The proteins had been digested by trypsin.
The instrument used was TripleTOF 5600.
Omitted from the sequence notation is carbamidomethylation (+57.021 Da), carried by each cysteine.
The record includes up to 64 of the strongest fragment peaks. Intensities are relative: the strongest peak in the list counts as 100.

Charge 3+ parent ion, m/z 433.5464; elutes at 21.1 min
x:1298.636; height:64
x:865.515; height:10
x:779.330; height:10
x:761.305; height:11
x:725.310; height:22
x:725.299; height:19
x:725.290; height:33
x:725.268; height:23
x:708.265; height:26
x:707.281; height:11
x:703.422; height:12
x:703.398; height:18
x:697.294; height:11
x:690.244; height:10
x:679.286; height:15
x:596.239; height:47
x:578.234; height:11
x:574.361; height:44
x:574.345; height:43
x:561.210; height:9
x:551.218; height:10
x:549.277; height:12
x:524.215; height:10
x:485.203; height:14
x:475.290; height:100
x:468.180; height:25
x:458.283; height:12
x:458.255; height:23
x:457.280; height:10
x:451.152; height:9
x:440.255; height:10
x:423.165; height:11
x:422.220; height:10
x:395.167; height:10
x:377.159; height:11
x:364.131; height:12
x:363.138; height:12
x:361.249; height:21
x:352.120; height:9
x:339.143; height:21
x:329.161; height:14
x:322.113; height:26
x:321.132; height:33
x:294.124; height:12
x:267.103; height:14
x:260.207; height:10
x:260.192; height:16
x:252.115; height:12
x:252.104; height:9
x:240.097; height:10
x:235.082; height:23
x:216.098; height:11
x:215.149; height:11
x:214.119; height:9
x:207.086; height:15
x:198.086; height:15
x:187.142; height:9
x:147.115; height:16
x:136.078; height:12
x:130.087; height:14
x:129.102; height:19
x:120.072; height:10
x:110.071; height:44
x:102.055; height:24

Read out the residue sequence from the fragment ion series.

The precursor's neutral mass is 1297.617 Da, given m/z 433.5464 and charge 3+.

y series (read from the C-terminus; start 19.018, water plus a proton):
y1 147.115: +128.097 = K
y2 260.192: +113.077 = L/I
y3 361.249: +101.057 = T
y4 475.290: +114.041 = N
y5 574.361: +99.071 = V
y6 703.398: +129.037 = E
Between the last y ion and the whole peptide (MH+): 595.23 = a gap of unknown composition

Starting from a proton (1.007), the b series reads from the N-terminus:
b 339.143: +338.136 = a gap of unknown composition
b 468.180: +129.037 = E
b 596.239: +128.059 = Q
b 725.290: +129.051 = E

Putting the steps together: [gap 338.136]EQEVNTLK. This is not a full sequence. L = Leu or Ile.

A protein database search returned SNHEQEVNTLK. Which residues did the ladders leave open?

338.136 Da is SNH, whose residues add up to 338.134.
Its calculated mass is 1297.626 Da, and the precursor gives 1297.617.

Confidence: very strong
Identified fragments: y1 +K (147.12), y2 +L (260.19), y3 +T (361.25), y4 +N (475.29), y5 +V (574.36), y6 +E (703.40), y9++ +HEQ (549.28), b3 +SNH (339.14), b4 +E (468.18), b5 +Q (596.24), b6 +E (725.29), y1-H2O (129.10), y1-NH3 (130.09), y4-H2O (457.28), y4-NH3 (458.26), b3-H2O (321.13), b3-NH3 (322.11), b4-NH3 (451.15), b5-H2O (578.23), b6-H2O (707.28), b6-NH3 (708.27), a6 (697.29), p (1298.64), int VN (214.12), int NT (216.10), int HEQ-H2O (377.16), int HEQ (395.17), int HEQE (524.22), imm E (102.06), imm H (110.07)